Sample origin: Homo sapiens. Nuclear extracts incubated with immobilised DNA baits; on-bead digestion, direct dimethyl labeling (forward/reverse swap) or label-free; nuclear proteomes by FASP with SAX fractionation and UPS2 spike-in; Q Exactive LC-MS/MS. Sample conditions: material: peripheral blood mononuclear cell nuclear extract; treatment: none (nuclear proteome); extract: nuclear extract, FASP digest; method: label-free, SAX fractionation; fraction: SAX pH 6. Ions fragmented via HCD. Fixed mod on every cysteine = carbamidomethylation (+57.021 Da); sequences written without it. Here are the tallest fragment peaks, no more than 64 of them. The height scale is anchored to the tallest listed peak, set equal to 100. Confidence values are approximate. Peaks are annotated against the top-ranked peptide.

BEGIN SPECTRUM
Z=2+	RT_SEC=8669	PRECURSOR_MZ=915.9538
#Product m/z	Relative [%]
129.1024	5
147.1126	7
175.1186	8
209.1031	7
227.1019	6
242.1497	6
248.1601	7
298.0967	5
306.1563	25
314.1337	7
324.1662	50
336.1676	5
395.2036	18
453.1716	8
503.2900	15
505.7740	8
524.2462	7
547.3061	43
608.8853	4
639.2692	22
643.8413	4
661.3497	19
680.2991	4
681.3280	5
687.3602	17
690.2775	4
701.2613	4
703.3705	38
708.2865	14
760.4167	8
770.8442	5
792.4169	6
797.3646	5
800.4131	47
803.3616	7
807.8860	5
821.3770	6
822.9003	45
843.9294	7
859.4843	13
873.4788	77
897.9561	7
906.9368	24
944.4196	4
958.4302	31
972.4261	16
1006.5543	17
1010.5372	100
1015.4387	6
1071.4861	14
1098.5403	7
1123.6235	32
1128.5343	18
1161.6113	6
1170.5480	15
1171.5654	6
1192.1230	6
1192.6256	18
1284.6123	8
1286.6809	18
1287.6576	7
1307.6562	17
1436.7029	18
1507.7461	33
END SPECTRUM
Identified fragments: 147.1126 (y1), 248.1601 (y2), 547.3061 (y5), 661.3497 (y6), 760.4167 (y7), 859.4843 (y8), 1006.5543 (y9), 1192.6256 (y10), 1307.6562 (y11), 1436.7029 (y12), 1507.7461 (y13), 822.9003 (y14++), 324.1662 (b3), 395.2036 (b4), 524.2462 (b5), 639.2692 (b6), 972.4261 (b8), 1071.4861 (b9), 1170.5480 (b10), 1284.6123 (b11), 129.1024 (y1-H2O), 306.1563 (b3-H2O), 944.4196 (a8), 906.9368 (precursor-H2O++), 209.1031 (int. HA), 453.1716 (int. HAED)
Matches:
1. SVHAEDWFVVNPTTTK: firm, 99%
Formula: C83H123N21O26
Precursor error: -1.0 ppm
Bond coverage: 12 of 15
Observed mass: 1829.893 Da
Further peaks fit a co-eluting peptide: GSSPESYIHGIAESQLR/2 at m/z 915.95, with 175.1186 (y1), 503.2900 (y4), 703.3705 (y6), 708.2865 (b7), 873.4788 (y8), 958.4302 (b9), 1010.5372 (y9), 1015.4387 (b10), 1123.6235 (y10), 1128.5343 (b11), 1286.6809 (y11)